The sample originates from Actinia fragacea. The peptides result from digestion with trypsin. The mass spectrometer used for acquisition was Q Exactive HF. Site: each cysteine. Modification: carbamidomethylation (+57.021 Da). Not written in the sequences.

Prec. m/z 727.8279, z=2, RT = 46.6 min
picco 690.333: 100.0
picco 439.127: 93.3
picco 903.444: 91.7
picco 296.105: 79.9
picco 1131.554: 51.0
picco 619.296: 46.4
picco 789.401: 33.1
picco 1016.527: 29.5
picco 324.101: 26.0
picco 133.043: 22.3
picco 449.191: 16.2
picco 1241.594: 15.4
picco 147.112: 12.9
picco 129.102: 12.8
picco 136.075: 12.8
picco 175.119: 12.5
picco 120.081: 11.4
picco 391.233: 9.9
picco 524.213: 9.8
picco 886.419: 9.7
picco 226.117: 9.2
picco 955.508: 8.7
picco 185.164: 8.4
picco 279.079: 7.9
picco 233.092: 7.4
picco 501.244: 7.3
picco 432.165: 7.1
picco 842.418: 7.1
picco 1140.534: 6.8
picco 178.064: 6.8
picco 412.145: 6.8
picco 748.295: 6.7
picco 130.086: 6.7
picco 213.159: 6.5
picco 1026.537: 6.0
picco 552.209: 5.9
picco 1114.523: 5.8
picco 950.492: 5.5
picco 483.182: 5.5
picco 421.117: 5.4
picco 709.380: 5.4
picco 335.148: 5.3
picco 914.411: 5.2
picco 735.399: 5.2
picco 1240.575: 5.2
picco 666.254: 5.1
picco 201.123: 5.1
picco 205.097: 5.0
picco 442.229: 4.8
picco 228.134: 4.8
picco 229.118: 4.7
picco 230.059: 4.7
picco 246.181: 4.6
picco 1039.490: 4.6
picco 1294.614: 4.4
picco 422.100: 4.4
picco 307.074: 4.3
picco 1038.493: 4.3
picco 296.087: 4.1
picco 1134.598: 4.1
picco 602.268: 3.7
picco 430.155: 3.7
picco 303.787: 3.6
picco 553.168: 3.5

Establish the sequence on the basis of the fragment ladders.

Precursor neutral mass is 1453.641 Da (m/z 727.8279, charge state 2+).

y ladder as read from the C-terminus, with water plus a proton (19.018) as the base:
y1 175.119: +156.101 = R
y2 335.148: +160.029 = C(+57.02)
y3 449.191: +114.043 = N
y5 619.296: +170.105 = tentatively A + V, or G + L/I, order unknown
y6 690.333: +71.037 = A
y7 789.401: +99.068 = V
y8 903.444: +114.043 = N
y9 1016.527: +113.083 = L/I
y10 1131.554: +115.027 = D
y11 1294.614: +163.060 = Y
Delta (MH+ - last y): 160.03 = C(+57.02)

The b series goes from the N-terminus, and its starting value is a proton (1.007):
b2 324.101: +323.094 = tentatively C(+57.02) + Y, order unknown
b3 439.127: +115.026 = D
b4 552.209: +113.082 = L/I
b5 666.254: +114.045 = N

What the steps support is CYDLNVA[gap 170.105]NCR; they leave the rest open. Leu and Ile weigh the same, so both are written L.

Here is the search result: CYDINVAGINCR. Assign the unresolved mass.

GI weighs 170.106, for the gap of 170.105.
Total: 1453.644 Da calculated, 1453.641 Da from the precursor.

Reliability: 99%
Annotation: 133.043: a1, 136.075: imm Y, 175.119: y1, 201.123: internal-DI-CO, 228.134: internal-IN, 229.118: internal-DI, 296.105: a2, 324.101: b2, 335.148: y2, 421.117: b3-H2O, 432.165: y3-NH3, 439.127: b3, 442.229: internal-DINV, 449.191: y3, 524.213: a4, 552.209: b4, 602.268: y5-NH3, 619.296: y5, 666.254: b5, 690.333: y6, 748.295: b6-NH3, 789.401: y7, 886.419: y8-NH3, 903.444: y8, 1016.527: y9, 1114.523: y10-NH3, 1131.554: y10, 1294.614: y11